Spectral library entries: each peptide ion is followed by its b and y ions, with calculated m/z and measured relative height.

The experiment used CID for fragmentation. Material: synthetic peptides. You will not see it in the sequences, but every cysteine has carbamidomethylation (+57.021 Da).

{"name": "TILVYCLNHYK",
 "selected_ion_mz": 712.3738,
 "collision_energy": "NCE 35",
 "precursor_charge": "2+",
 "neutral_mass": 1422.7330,
 "x": [215.139,310.176,328.223,427.292,447.235,499.232,548.766,561.278,590.355,605.308,661.850,674.362,750.385,834.393,863.470,977.512,997.456,1096.524,1114.571,1209.609,1277.635],
 "relInt": [100,80,180,90,60,50,150,130,20,1000,40,100,20,290,20,10,830,320,130,240,70],
 "annotation": ["b2","y2","b3","b4","y3","y7^2","y8^2","y4","b5","y9^2","y10^2","y5","b6","y6","b7","b8","y7","y8","b9","y9","b10"]}

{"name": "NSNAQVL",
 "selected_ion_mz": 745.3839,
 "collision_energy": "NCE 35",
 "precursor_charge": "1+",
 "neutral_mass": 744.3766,
 "x": [316.125,359.229,387.162,515.221,544.309,614.289,631.341],
 "relInt": [10,50,100,210,30,1000,10],
 "annotation": ["b3","y3","b4","b5","y5","b6","y6"]}

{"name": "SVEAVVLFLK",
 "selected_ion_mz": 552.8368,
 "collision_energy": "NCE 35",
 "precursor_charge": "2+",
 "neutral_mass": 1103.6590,
 "x": [187.108,260.197,316.150,387.187,407.265,459.787,486.256,509.321,520.349,585.324,619.418,698.408,718.486,789.523,845.477,918.566,958.561],
 "relInt": [230,70,110,170,530,130,250,10,330,150,460,290,270,300,80,1000,80],
 "annotation": ["b2","y2","b3","b4","y3","y8^2","b5","y9^2","y4","b6","y5","b7","y6","y7","b8","y8","b9"]}